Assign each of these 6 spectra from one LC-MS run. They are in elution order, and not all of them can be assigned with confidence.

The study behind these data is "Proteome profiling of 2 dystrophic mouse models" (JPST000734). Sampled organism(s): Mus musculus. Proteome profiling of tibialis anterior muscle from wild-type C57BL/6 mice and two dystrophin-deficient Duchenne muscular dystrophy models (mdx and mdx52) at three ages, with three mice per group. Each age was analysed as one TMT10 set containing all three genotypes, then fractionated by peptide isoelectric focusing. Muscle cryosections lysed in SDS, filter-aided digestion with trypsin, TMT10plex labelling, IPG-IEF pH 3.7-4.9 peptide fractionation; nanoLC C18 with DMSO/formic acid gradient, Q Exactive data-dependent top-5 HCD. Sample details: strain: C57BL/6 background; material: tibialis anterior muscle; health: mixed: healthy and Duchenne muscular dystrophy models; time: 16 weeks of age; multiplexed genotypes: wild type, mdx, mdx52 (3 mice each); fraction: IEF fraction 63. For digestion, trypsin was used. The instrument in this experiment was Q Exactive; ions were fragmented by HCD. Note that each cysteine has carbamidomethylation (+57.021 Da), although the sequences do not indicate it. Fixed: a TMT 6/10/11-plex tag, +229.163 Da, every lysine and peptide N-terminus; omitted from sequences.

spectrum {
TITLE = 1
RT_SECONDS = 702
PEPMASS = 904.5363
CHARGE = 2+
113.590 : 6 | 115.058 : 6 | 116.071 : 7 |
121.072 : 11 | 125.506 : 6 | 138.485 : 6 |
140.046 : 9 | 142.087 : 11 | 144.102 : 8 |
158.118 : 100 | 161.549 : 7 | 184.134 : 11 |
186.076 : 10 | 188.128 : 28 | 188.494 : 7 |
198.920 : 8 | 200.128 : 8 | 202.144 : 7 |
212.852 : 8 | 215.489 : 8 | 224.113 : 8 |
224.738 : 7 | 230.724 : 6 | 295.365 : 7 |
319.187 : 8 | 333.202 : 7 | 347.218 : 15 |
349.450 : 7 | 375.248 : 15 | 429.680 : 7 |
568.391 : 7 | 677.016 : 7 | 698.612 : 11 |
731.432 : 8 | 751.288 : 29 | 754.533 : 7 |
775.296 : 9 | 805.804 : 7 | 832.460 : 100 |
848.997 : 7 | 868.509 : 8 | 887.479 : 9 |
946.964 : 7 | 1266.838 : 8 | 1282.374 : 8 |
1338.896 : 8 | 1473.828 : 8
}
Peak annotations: nothing assigned
Hits: no peptide assigned

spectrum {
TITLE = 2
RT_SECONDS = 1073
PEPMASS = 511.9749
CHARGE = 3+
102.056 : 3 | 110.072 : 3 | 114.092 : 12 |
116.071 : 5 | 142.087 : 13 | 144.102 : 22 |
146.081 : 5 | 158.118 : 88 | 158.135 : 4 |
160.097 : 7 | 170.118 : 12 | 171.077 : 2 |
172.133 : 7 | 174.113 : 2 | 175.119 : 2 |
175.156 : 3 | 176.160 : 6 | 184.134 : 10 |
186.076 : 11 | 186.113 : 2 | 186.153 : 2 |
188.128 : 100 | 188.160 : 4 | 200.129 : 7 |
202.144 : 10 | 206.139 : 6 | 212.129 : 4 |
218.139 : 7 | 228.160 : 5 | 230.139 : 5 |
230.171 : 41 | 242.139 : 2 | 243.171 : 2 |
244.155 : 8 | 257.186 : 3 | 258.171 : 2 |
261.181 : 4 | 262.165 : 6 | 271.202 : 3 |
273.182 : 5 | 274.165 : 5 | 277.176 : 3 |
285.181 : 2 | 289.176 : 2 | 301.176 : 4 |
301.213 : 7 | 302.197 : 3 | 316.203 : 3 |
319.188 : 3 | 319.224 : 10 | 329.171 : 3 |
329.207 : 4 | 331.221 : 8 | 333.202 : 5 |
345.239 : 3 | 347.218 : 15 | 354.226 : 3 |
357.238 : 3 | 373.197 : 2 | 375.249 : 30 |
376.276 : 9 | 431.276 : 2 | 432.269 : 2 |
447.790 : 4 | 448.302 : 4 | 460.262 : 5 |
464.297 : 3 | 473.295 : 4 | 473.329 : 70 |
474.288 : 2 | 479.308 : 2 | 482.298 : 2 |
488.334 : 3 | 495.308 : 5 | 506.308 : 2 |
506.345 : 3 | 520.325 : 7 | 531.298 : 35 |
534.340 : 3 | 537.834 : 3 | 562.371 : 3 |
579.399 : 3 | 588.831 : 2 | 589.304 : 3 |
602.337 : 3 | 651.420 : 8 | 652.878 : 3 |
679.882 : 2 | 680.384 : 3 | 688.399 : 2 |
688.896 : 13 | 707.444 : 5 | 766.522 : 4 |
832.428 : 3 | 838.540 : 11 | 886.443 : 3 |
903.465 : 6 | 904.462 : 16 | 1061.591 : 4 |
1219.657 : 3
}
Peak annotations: y(1) (376.28) | y(2) (473.33) | y(5) 2+ (537.83) | b(1) (331.22) | b(2) (460.26) | b(3) (589.30) | b(5) (1061.59) | b(5) 2+ (531.30) | a(2) (432.27) | imm(E) (102.06) | whole tag (230.17)
Hits: {"TEEKDPK": "55%", "none of these": "45%"}

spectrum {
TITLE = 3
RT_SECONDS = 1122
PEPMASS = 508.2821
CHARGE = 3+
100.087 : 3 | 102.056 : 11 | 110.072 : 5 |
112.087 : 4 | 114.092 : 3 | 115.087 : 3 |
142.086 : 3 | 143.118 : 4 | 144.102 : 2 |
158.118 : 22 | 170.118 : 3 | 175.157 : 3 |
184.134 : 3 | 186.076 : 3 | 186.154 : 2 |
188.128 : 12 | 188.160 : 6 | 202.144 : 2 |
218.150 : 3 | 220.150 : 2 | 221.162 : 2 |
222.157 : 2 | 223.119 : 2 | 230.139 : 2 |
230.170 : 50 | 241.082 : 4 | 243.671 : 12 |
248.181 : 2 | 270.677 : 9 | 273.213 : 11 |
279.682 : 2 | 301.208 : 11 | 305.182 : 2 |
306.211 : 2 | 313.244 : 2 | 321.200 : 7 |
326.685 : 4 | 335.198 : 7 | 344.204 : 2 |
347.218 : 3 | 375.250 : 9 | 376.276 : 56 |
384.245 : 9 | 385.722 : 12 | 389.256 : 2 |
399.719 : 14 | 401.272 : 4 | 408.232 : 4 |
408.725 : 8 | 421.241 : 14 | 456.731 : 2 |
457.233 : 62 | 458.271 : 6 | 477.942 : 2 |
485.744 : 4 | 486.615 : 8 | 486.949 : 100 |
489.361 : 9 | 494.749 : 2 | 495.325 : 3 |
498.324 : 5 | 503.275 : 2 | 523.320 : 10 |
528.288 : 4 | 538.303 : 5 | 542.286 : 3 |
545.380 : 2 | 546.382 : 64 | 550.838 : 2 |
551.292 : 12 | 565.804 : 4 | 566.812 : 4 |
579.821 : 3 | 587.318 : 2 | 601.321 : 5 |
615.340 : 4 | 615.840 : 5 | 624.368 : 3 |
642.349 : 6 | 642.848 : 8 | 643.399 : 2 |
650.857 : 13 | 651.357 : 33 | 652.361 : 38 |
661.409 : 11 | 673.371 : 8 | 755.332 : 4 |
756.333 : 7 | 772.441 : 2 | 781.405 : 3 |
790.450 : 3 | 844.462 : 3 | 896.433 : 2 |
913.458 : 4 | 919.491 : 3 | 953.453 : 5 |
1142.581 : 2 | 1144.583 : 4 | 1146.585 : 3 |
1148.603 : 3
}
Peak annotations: nothing assigned
Hits: unassigned

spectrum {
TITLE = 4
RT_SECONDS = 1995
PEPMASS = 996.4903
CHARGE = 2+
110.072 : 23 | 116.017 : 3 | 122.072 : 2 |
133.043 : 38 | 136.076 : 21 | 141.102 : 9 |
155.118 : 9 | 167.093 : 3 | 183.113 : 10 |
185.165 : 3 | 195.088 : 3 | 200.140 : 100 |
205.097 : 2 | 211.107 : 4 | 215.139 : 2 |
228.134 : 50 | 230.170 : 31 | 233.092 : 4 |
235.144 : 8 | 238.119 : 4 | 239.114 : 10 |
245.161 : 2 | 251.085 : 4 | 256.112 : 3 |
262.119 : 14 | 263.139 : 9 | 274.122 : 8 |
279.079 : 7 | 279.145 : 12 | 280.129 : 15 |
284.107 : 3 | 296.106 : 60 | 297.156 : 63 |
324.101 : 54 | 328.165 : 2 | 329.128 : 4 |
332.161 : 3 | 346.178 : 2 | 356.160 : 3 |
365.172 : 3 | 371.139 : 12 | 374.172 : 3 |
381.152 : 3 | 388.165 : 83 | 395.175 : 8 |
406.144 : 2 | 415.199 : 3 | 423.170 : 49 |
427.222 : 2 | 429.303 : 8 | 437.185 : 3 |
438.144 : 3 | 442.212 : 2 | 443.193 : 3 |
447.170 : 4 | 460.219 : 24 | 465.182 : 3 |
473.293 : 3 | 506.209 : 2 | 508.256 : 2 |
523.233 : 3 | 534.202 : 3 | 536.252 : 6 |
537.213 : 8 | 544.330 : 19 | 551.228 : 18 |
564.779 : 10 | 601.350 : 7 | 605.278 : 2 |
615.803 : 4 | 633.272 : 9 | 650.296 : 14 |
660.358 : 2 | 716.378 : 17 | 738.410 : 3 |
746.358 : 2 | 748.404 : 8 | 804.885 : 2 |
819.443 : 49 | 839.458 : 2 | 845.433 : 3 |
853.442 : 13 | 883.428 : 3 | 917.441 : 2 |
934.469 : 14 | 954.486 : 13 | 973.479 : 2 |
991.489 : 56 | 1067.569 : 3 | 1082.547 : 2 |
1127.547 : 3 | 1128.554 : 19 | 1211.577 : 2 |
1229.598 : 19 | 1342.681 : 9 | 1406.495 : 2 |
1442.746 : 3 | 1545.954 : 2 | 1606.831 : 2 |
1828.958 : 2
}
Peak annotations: nothing assigned
Hits: unknown

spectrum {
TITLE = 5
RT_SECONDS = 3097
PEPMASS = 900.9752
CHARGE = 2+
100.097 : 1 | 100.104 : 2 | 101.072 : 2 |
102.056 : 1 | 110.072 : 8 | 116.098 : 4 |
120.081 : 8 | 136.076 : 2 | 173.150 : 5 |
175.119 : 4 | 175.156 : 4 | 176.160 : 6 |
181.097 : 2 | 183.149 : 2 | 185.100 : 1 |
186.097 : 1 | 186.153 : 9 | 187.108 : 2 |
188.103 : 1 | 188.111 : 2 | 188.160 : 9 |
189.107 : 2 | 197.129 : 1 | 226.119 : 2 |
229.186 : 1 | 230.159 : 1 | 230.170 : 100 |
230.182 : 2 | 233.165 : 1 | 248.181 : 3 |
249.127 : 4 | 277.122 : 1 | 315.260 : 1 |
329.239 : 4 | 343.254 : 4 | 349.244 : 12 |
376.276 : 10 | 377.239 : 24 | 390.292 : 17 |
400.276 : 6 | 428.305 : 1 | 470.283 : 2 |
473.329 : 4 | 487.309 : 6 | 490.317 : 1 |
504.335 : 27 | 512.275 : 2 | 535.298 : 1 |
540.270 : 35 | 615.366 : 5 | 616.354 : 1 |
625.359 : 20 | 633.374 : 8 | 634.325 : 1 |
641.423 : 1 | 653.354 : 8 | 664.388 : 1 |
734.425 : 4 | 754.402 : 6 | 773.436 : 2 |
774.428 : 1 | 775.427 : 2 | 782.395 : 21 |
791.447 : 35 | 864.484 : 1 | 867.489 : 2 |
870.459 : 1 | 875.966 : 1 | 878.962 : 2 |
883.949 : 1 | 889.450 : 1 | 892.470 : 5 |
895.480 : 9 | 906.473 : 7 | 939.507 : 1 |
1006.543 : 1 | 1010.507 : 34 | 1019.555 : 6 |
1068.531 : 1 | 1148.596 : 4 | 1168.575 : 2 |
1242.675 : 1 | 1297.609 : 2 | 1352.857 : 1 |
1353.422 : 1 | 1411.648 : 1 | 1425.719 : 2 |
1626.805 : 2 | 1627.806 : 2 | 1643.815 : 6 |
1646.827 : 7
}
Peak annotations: nothing assigned
Hits: no peptide assigned

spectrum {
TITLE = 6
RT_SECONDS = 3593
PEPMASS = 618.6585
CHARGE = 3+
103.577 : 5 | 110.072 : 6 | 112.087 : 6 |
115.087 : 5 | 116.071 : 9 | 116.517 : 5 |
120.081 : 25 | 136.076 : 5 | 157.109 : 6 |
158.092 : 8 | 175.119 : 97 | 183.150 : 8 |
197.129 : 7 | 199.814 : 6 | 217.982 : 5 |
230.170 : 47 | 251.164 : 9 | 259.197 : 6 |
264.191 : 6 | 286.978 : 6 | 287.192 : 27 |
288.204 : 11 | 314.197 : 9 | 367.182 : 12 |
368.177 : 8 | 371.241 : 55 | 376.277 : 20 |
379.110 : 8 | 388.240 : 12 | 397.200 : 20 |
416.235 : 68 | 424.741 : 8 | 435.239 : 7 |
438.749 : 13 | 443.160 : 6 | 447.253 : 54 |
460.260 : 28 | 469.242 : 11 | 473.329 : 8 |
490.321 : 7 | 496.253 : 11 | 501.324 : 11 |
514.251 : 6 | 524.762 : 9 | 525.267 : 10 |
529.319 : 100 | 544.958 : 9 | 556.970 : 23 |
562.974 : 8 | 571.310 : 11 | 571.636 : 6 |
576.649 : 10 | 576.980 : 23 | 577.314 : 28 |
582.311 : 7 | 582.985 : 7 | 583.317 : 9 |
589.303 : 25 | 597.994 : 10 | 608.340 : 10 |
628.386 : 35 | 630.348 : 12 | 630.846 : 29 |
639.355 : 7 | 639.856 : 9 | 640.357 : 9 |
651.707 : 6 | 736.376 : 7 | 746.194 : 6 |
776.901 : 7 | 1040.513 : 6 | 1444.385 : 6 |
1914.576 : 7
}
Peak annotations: nothing assigned
Hits: unidentified